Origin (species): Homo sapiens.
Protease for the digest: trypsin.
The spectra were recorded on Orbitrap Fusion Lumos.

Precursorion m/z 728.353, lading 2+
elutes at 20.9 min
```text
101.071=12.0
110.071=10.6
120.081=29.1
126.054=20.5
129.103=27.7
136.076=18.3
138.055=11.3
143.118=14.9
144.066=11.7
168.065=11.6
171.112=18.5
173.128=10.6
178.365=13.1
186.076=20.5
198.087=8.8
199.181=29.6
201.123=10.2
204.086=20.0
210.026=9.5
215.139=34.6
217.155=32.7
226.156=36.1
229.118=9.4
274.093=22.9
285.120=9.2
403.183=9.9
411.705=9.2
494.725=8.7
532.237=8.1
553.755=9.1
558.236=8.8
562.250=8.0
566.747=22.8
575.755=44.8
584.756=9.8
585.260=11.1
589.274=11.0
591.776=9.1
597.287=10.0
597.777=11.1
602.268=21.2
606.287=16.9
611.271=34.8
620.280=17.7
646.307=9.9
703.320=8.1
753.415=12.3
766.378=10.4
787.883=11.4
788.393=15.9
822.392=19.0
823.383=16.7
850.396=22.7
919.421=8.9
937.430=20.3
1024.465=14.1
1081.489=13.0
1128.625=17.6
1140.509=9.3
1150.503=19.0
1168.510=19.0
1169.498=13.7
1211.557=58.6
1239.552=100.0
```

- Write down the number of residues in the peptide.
  It has 17 residues.

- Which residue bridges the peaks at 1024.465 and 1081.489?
  For a gap of 57.024, the match is glycine (G), with residue mass 57.021.

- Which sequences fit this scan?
  GGGGGGFRGFSSGSAVV - 99%

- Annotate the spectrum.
  - 217.155: y(2)
- 646.307: b(8)
- 850.396: b(10)
- 937.430: b(11)
- 1024.465: b(12)
- 1081.489: b(13)
- 1168.510: b(14)
- 584.756: b(14)^2
- 1239.552: b(15)
- 620.280: b(15)^2
- 919.421: b(11)-H2O
- 532.237: b(13)-H2O^2
- 1150.503: b(14)-H2O
- 575.755: b(14)-H2O^2
- 611.271: b(15)-H2O^2
- 1211.557: a(15)
- 120.081: imm(F)
- 585.260: b(14)^2 isotope

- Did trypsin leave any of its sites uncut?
  1 (after R8).

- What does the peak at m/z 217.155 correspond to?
  What appears at m/z 217.155 is y(2), namely the last 2 residues (VV), charge 1+.

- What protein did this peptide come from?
  Keratin, type II cytoskeletal 2 epidermal (KRT2, P35908), residues 13 to 29.